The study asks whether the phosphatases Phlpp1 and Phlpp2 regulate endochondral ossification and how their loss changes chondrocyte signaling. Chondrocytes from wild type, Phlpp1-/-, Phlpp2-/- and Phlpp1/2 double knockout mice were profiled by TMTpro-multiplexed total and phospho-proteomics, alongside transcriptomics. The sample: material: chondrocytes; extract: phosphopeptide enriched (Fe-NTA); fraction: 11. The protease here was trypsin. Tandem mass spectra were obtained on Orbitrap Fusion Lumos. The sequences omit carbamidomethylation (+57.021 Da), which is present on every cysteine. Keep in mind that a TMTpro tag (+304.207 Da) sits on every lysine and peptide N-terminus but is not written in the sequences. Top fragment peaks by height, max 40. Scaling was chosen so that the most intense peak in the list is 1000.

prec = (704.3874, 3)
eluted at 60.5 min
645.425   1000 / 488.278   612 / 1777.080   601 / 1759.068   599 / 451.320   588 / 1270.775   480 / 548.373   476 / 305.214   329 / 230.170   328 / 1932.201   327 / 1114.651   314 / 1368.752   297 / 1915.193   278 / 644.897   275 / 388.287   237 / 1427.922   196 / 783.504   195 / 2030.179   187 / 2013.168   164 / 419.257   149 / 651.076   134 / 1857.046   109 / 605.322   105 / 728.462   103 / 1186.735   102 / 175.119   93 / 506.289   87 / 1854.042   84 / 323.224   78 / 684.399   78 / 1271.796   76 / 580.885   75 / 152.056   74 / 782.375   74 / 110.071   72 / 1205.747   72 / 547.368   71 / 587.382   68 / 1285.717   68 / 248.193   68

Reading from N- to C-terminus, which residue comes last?
Lysine, symbol K.

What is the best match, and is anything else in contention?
{"NS(ph)PVAKT(ph)PPK": "99%"}

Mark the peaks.
451.320  y1
548.373  y2
645.425  y3
419.257  b1
782.375  b4
1285.717  b6
728.462  y4-98
580.885  y5-98(2+)
1427.922  y8-98
488.278  b2-98
684.399  b4-98
1368.752  b7-98
305.214  cleaved tag

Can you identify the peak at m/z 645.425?
That peak, m/z 645.425, is y3: the last 3 residues (PPK), charge 1+.

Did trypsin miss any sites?
The peptide has 1, after K6.

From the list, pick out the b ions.
b1, b4 and b6.

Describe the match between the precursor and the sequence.
m/z (calc) = 704.3876; error = -0.3 ppm.